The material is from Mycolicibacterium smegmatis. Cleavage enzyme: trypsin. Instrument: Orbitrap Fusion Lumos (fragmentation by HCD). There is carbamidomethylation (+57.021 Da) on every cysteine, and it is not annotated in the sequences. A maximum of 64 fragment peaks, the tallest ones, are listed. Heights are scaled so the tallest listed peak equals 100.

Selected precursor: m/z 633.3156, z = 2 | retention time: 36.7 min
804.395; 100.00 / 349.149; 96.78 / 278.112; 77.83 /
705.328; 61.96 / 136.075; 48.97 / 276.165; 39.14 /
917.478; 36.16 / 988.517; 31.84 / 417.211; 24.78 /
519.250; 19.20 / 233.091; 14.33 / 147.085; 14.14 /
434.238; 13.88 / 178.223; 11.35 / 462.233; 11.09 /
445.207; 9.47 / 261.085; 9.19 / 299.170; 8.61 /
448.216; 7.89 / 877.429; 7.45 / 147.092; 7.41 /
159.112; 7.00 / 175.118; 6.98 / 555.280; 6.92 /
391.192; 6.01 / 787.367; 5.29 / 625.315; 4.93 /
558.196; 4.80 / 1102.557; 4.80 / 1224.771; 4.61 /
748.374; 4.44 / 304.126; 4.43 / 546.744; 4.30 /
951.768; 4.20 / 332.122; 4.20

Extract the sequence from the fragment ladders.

Precursor (2+) at m/z 633.3156: neutral mass 1264.617 Da.

We read the y series from the C-terminus, starting from water plus a proton (19.018):
y1 175.118: +156.100 = R
y2 276.165: +101.047 = T
y3 391.192: +115.027 = D
y4 519.250: +128.058 = Q
y5 705.328: +186.078 = W
y6 804.395: +99.067 = V
y7 917.478: +113.083 = L/I
y8 988.517: +71.039 = A
y9 1102.557: +114.040 = N
What is left from the last y ion to MH+: 163.07 = Y

Stepping through the b ions from the N-terminus, beginning from a proton (1.007):
b2 278.112: +277.105 = possibly N + Y (order not shown)
b3 349.149: +71.037 = A
b4 462.233: +113.084 = L/I

The spectrum matches YNAIVWQDTR, whose calculated mass is 1264.620 Da. The masses do not tell L from I, so that choice is not read from the ladders.

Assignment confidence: 0.99
Interpreted peaks: 175.118 -> y1 | 276.165 -> y2 | 391.192 -> y3 | 519.250 -> y4 | 705.328 -> y5 | 804.395 -> y6 | 917.478 -> y7 | 988.517 -> y8 | 1102.557 -> y9 | 278.112 -> b2 | 349.149 -> b3 | 462.233 -> b4 | 787.367 -> y6-17 | 261.085 -> b2-17 | 332.122 -> b3-17 | 445.207 -> b4-17 | 434.238 -> a4 | 299.170 -> internal-NAI | 136.075 -> imm Y